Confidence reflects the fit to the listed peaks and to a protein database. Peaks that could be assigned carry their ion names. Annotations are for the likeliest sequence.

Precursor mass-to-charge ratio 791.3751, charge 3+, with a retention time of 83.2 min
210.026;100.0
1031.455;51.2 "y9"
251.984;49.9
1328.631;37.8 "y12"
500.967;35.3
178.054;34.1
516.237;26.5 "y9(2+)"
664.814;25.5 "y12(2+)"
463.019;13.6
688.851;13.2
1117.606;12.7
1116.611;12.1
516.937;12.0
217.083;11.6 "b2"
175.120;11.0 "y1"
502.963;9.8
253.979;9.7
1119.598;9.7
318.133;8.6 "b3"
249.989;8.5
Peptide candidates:
1. SETGTGNIVNAPLSPDTGSDHFR (low, 60%)
Precursor neutral mass: 2371.103 Da

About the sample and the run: The digest was prepared with trypsin. Data were collected on Q Exactive.